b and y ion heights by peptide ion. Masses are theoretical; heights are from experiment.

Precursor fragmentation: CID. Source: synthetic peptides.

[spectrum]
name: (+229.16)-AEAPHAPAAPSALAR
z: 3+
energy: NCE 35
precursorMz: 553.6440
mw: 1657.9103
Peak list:
368.203 100 "b5(2+)"
403.722 95 "b6(2+)"
427.248 39 "y9(2+)"
430.277 4 "y4"
452.248 2 "b7(2+)"
462.767 9 "y10(2+)"
487.766 7 "b8(2+)"
501.287 9 "b3"
523.285 19 "b9(2+)"
531.296 2 "y11(2+)"
598.340 8 "b4"
614.362 20 "y6"
615.327 10 "b11(2+)"
685.399 8 "y7"
707.388 1 "b13(2+)"
735.399 9 "b5"
742.907 1 "b14(2+)"
756.436 4 "y8"
806.436 20 "b6"
853.489 69 "y9"
924.526 6 "y10"

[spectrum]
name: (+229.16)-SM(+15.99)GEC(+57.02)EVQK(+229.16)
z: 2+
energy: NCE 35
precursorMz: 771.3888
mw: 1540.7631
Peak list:
317.202 27 "b1"
366.726 1 "y4(2+)"
376.276 73 "y1"
464.238 19 "b2"
504.334 70 "y2"
511.263 3 "y6(2+)"
521.259 5 "b3"
539.774 3 "y7(2+)"
603.403 100 "y3"
613.291 6 "y8(2+)"
650.302 47 "b4"
732.445 40 "y4"
810.332 9 "b5"
892.476 97 "y5"
939.375 54 "b6"
1021.519 16 "y6"
1038.443 40 "b7"
1078.540 52 "y7"
1166.502 41 "b8"
1225.575 13 "y8"

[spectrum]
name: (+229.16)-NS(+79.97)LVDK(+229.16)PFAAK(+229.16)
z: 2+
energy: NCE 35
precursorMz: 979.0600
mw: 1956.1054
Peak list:
344.213 3 "b1"
376.276 13 "y1"
447.313 4 "y2"
511.211 1 "b2"
518.350 4 "y3"
560.368 16 "y6(2+)"
617.882 2 "y7(2+)"
624.296 1 "b3"
646.854 2 "b7(2+)"
665.418 5 "y4"
667.416 3 "y8(2+)"
720.389 3 "b8(2+)"
723.364 10 "b4"
723.958 2 "y9(2+)"
755.907 1 "b9(2+)"
762.471 25 "y5"
791.426 13 "b10(2+)"
807.457 4 "y10(2+)"
838.391 45 "b5"
1119.729 100 "y6"
1195.649 9 "b6"
1234.756 12 "y7"
1333.824 4 "y8"
1439.770 2 "b8"
1446.908 7 "y9"
1510.807 2 "b9"
1581.844 3 "b10"

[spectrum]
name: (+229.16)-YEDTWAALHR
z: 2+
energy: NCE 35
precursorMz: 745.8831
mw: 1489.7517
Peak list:
284.172 1 "y5(2+)"
312.178 2 "y2"
377.211 2 "y6(2+)"
393.234 11 "b1"
425.262 2 "y3"
496.299 7 "y4"
522.276 19 "b2"
549.770 1 "y9(2+)"
567.336 8 "y5"
637.303 100 "b3"
658.827 9 "b9(2+)"
738.351 7 "b4"
753.415 6 "y6"
854.463 98 "y7"
924.430 8 "b5"
969.490 22 "y8"
995.467 14 "b6"
1066.504 23 "b7"
1098.533 15 "y9"
1179.588 33 "b8"
1316.647 20 "b9"

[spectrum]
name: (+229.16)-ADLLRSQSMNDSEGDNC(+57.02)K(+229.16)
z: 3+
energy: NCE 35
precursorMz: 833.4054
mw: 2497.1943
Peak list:
301.207 3 "b1"
376.276 7 "y1"
399.755 2 "b5(2+)"
416.234 15 "b2"
443.271 2 "b6(2+)"
476.224 2 "y6(2+)"
507.301 2 "b7(2+)"
529.318 5 "b3"
536.306 4 "y2"
550.817 2 "b8(2+)"
577.253 1 "y8(2+)"
616.337 3 "b9(2+)"
642.402 4 "b4"
650.349 36 "y3"
673.358 7 "b10(2+)"
699.795 1 "y10(2+)"
730.872 100 "b11(2+)"
765.376 6 "y4"
774.388 7 "b12(2+)"
798.503 5 "b5"
807.340 6 "y12(2+)"
822.398 19 "y5"
838.909 3 "b13(2+)"
850.856 2 "y13(2+)"
867.420 4 "b14(2+)"
924.933 45 "b15(2+)"
928.907 3 "y14(2+)"
951.440 3 "y6"
981.955 2 "b16(2+)"
985.449 2 "y15(2+)"
1038.472 34 "y7"
1041.991 8 "y16(2+)"
1061.970 3 "b17(2+)"
1099.504 4 "y17(2+)"
1100.626 5 "b8"
1153.499 4 "y8"
1267.542 2 "y9"
1460.736 2 "b11"

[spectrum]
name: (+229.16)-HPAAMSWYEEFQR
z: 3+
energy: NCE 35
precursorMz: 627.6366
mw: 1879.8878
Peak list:
268.163 10 "b3(2+)"
303.178 34 "y2"
367.229 24 "b1"
369.202 19 "b5(2+)"
412.718 39 "b6(2+)"
436.201 8 "y6(2+)"
450.246 20 "y3"
464.282 8 "b2"
505.758 34 "b7(2+)"
529.241 36 "y7(2+)"
535.319 17 "b3"
572.757 20 "y8(2+)"
579.289 49 "y4"
587.289 61 "b8(2+)"
606.356 100 "b4"
638.277 7 "y9(2+)"
651.811 25 "b9(2+)"
673.795 24 "y10(2+)"
708.331 80 "y5"
709.314 29 "y11(2+)"
716.332 36 "b10(2+)"
737.397 27 "b5"
757.840 10 "y12(2+)"
789.866 20 "b11(2+)"
824.429 25 "b6"
853.895 58 "b12(2+)"
871.394 76 "y6"
1010.508 10 "b7"
1057.474 19 "y7"
1144.506 14 "y8"
1346.583 2 "y10"

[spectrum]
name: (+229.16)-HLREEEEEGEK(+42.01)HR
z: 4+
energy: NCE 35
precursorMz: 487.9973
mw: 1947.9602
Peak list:
156.593 4 "y2(2+)"
175.119 15 "y1"
240.660 3 "b2(2+)"
241.645 37 "y3(2+)"
298.838 2 "b5(3+)"
306.167 3 "y4(2+)"
309.482 1 "y7(3+)"
312.178 31 "y2"
318.711 4 "b3(2+)"
334.677 52 "y5(2+)"
341.852 5 "b6(3+)"
352.497 1 "y8(3+)"
367.229 5 "b1"
383.232 3 "b4(2+)"
384.866 10 "b7(3+)"
395.511 2 "y9(3+)"
399.199 12 "y6(2+)"
427.881 9 "b8(3+)"
438.525 2 "y10(3+)"
446.888 4 "b9(3+)"
447.753 16 "b5(2+)"
463.720 5 "y7(2+)"
480.313 32 "b2"
482.283 34 "y3"
512.275 49 "b6(2+)"
528.241 2 "y8(2+)"
546.604 3 "b11(3+)"
576.796 74 "b7(2+)"
592.763 16 "y9(2+)"
611.326 11 "y4"
636.414 1 "b3"
641.317 100 "b8(2+)"
657.284 3 "y10(2+)"
668.347 23 "y5"
669.828 46 "b9(2+)"
734.349 54 "b10(2+)"
735.334 16 "y11(2+)"
797.390 3 "y6"
819.402 19 "b11(2+)"

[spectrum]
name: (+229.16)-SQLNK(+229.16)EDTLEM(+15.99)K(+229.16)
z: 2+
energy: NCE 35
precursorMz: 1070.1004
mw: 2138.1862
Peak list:
376.276 8 "y1"
445.261 4 "b2"
523.311 6 "y2"
558.345 2 "b3"
637.361 10 "b7(2+)"
652.354 2 "y3"
672.388 2 "b4"
866.485 27 "y5"
912.003 4 "y11(2+)"
981.512 8 "y6"
1029.646 100 "b5"
1110.555 2 "y7"
1158.688 8 "b6"
1273.715 39 "b7"
1374.763 2 "b8"
1487.847 4 "b9"
1616.890 6 "b10"
1763.925 2 "b11"